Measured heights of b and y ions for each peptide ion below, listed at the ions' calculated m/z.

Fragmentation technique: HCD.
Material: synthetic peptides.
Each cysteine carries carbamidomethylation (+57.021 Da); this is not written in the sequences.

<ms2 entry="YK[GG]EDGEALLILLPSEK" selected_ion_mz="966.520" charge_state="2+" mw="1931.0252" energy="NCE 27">
<Mz>147.113 276.155 363.187 406.208 460.240 535.251 567.277 573.324 623.819 650.278 680.361 686.408 707.299 799.492 836.342 884.988 907.379 912.576 1020.463 1025.661 1096.698 1133.547 1225.740 1246.631 1282.762 1359.715 1397.789 1472.800 1526.831</Mz>
<intensity>2 3 4 20 100 14 2 30 2 9 2 28 3 18 8 8 7 15 11 9 13 17 3 19 12 17 14 22 32</intensity>
<ion>"y1" "y2" "y3" "b2" "y4" "b3" "b9^2+" "y5" "b10^2+" "b4" "b11^2+" "y6" "b5" "y7" "b6" "y15^2+" "b7" "y8" "b8" "y9" "y10" "b9" "y11" "b10" "y12" "b11" "y13" "b12" "y14"</ion>
</ms2>

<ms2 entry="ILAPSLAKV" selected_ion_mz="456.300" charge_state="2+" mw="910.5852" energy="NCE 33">
<Mz>118.086 227.175 246.181 298.213 307.697 317.218 343.216 430.302 482.297 517.334 614.387 685.424 798.508</Mz>
<intensity>2 100 26 10 40 20 3 11 4 18 62 68 19</intensity>
<ion>"y1" "b2" "y2" "b3" "y6^2+" "y3" "y7^2+" "y4" "b5" "y5" "y6" "y7" "y8"</ion>
</ms2>

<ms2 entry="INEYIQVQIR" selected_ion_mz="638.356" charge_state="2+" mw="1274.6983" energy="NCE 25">
<Mz>175.119 228.134 288.203 357.177 378.740 416.262 460.272 515.330 520.240 524.793 581.814 633.324 643.389 756.473 761.383 860.451 919.536 988.510 1048.579 1101.594 1162.621</Mz>
<intensity>20 58 18 52 3 32 2 37 30 3 8 9 100 86 4 4 62 2 64 1 14</intensity>
<ion>"y1" "b2" "y2" "b3" "y6^2+" "y3" "y7^2+" "y4" "b4" "y8^2+" "y9^2+" "b5" "y5" "y6" "b6" "b7" "y7" "b8" "y8" "b9" "y9"</ion>
</ms2>

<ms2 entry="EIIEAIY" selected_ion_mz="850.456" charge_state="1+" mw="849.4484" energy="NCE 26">
<Mz>243.134 295.165 356.218 485.261 556.298 669.382</Mz>
<intensity>23 3 11 21 100 25</intensity>
<ion>"b2" "y2" "b3" "b4" "b5" "b6"</ion>
</ms2>

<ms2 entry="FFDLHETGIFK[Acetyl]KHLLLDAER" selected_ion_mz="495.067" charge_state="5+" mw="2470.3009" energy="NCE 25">
<Mz>175.119 188.103 295.144 302.158 304.162 375.199 410.171 471.273 490.226 547.819 548.284 561.658 585.979 603.310 604.672 623.673 632.872 650.358 688.053 706.406 716.394 726.395 791.459 878.464 1060.510</Mz>
<intensity>14 3 17 14 12 45 13 17 100 6 31 5 34 90 12 21 18 23 10 42 6 15 5 7 6</intensity>
<ion>"y1" "y3^2+" "b2" "y5^2+" "y2" "y3" "b3" "y11^3+" "y4" "y9^2+" "b13^3+" "y14^3+" "b14^3+" "y5" "y15^3+" "b15^3+" "y10^2+" "y16^3+" "y17^3+" "y11^2+" "y6" "y18^3+" "y13^2+" "b14^2+" "b9"</ion>
</ms2>

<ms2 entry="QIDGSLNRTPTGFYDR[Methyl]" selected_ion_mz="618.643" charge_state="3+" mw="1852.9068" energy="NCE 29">
<Mz>189.135 242.150 435.211 467.225 563.786 614.293 620.807 671.315 677.349 720.865 749.376 772.362 806.889 863.431 869.415 970.463</Mz>
<intensity>12 7 7 4 7 1 27 13 23 13 40 6 100 10 16 3</intensity>
<ion>"y1" "b2" "y7^2+" "y3" "y9^2+" "y4" "y10^2+" "y5" "y11^2+" "y12^2+" "y13^2+" "y6" "y14^2+" "y15^2+" "y7" "y8"</ion>
</ms2>

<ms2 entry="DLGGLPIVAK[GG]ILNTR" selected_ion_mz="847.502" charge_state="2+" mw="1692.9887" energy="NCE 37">
<Mz>175.119 229.118 276.167 286.140 343.161 390.210 456.245 503.294 514.814 553.298 616.378 619.883 858.516 929.553 1028.621 1141.705 1238.758 1351.842 1408.863 1465.885</Mz>
<intensity>3 10 3 10 39 7 5 8 2 2 11 8 13 30 33 9 100 1 1 3</intensity>
<ion>"y1" "b2" "y2" "b3" "b4" "y3" "b5" "y4" "y8^2+" "b6" "y5" "y10^2+" "y6" "y7" "y8" "y9" "y10" "y11" "y12" "y13"</ion>
</ms2>

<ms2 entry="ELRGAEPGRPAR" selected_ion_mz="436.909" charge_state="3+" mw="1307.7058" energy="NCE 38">
<Mz>172.108 175.119 246.156 250.159 278.669 327.196 343.209 391.717 399.235 427.236 455.746 456.257 483.759 527.294 567.804 653.384 656.336 810.410</Mz>
<intensity>6 22 3 3 2 100 38 3 5 4 38 19 3 21 2 3 31 3</intensity>
<ion>"y3^2+" "y1" "y2" "y4^2+" "y5^2+" "y6^2+" "y3" "y7^2+" "b3" "y8^2+" "y9^2+" "b4" "b9^2+" "b5" "b11^2+" "y6" "b6" "b8"</ion>
</ms2>

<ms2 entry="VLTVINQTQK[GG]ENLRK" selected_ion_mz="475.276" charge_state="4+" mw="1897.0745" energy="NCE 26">
<Mz>147.113 213.160 314.207 413.276 458.248 495.943 515.294 528.965 562.648 565.817 600.343 629.847 659.383 686.868 743.410 792.944 843.468</Mz>
<intensity>11 21 8 5 3 9 9 5 9 29 14 20 4 55 100 17 8</intensity>
<ion>"y1" "b2" "b3" "b4" "y10^3+" "y11^3+" "y7^2+" "y12^3+" "y13^3+" "y8^2+" "y14^3+" "y9^2+" "y5" "y10^2+" "y11^2+" "y12^2+" "y13^2+"</ion>
</ms2>

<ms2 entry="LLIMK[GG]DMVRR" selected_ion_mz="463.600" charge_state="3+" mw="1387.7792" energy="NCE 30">
<Mz>175.119 227.175 281.168 459.751 525.271 561.329 581.813 638.355</Mz>
<intensity>4 9 2 5 29 3 100 34</intensity>
<ion>"y1" "b2" "y4^2+" "y6^2+" "y7^2+" "y4" "y8^2+" "y9^2+"</ion>
</ms2>

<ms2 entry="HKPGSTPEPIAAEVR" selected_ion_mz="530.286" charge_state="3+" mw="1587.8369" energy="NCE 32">
<Mz>175.119 266.161 274.187 304.661 353.188 363.214 378.224 403.230 417.709 466.235 474.267 491.272 522.777 545.304 608.315 658.388 662.349 755.441 834.410 884.484 981.536</Mz>
<intensity>4 17 15 2 6 1 47 4 21 14 15 5 3 66 12 21 2 100 16 6 10</intensity>
<ion>"y1" "b2" "y2" "b6^2+" "b7^2+" "b3" "y7^2+" "y3" "b8^2+" "b9^2+" "y4" "y9^2+" "b10^2+" "y5" "b6" "y6" "y13^2+" "y7" "b8" "y8" "y9"</ion>
</ms2>